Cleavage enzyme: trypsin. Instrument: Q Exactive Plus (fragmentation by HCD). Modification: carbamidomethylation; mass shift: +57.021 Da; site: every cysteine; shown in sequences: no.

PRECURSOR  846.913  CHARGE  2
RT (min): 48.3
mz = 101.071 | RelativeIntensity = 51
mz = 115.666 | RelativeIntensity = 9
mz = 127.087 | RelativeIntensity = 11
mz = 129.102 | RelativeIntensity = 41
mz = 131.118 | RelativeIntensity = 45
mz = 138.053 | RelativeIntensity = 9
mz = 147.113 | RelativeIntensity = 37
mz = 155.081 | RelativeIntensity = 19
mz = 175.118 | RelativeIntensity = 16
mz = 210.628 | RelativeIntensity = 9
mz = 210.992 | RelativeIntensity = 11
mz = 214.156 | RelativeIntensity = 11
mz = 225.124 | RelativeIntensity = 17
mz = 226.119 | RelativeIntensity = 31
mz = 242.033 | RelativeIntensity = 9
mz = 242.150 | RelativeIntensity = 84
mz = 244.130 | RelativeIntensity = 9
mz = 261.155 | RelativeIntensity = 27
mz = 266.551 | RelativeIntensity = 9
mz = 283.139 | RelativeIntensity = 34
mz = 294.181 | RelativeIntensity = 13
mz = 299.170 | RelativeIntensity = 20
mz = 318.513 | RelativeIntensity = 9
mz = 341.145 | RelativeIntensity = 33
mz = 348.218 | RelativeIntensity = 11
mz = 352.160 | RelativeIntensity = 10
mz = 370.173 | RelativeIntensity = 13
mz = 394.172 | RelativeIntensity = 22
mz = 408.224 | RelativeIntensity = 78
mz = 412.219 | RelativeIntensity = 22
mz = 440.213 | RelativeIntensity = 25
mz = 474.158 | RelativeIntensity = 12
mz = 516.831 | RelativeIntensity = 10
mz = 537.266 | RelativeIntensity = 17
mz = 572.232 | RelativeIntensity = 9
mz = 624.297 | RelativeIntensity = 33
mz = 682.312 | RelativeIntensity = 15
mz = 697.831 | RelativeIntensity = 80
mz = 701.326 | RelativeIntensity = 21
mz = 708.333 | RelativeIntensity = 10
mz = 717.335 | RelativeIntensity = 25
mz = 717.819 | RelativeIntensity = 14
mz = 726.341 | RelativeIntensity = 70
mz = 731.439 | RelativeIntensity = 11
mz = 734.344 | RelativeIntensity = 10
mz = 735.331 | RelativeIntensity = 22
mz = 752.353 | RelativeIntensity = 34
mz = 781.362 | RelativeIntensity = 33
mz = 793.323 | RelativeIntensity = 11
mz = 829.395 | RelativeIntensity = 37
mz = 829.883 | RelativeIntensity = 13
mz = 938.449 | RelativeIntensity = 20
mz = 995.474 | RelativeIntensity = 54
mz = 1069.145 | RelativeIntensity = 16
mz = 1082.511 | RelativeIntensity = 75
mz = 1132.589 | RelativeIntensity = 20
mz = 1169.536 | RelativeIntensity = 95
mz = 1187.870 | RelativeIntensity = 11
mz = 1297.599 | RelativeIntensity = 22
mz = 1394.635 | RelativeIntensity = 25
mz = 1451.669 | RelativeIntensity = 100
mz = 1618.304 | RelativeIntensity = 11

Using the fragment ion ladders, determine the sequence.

Given a precursor m/z of 846.913 and a charge of 2+, the neutral mass equals 1691.811 Da.

y ions: C-terminus first, starting mass water plus a proton (19.018):
y1 147.113: +128.095 = K
y2 261.155: +114.042 = N
y3 408.224: +147.069 = F
y4 537.266: +129.042 = E
y5 624.297: +87.031 = S
y6 752.353: +128.056 = Q
y? 938.449: +186.096 = possibly W, or S + V (order not shown)
y? 995.474: +57.025 = G
y? 1082.511: +87.037 = S
y? 1169.536: +87.025 = S
y? 1297.599: +128.063 = Q
y? 1394.635: +97.036 = P
y? 1451.669: +57.034 = G
MH+ exceeds the last y ion by 241.15, corresponding to possibly L/I + Q (order not shown)

b series read N-terminus first; origin at a proton (1.007):
b2 242.150: +241.143 = possibly L/I + Q (order not shown)
b3 299.170: +57.020 = G

What the steps support is [gap 241.143]GPQSSG[gap 186.096]QSEFNK; they leave the rest open.

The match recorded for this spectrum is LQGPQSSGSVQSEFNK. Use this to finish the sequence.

- LQ: calculated 241.143, observed 241.143
- SV: calculated 186.100, observed 186.096
Total: 1691.811 Da calculated, 1691.811 Da from the precursor.

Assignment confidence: 99%
Peak labels:
147.113 → y1
261.155 → y2
408.224 → y3
537.266 → y4
624.297 → y5
752.353 → y6
938.449 → y8
995.474 → y9
1082.511 → y10
1169.536 → y11
1297.599 → y12
1394.635 → y13
697.831 → y13^2
1451.669 → y14
726.341 → y14^2
242.150 → b2
299.170 → b3
129.102 → y1-18
244.130 → y2-17
734.344 → y6-18
735.331 → y6-17
717.335 → y14-18^2
717.819 → y14-17^2
781.362 → y15-18^2
225.124 → b2-17
214.156 → a2
127.087 → int. GP-28
155.081 → int. GP
226.119 → int. PQ
283.139 → int. QGP
370.173 → int. GPQS
101.071 → imm(Q)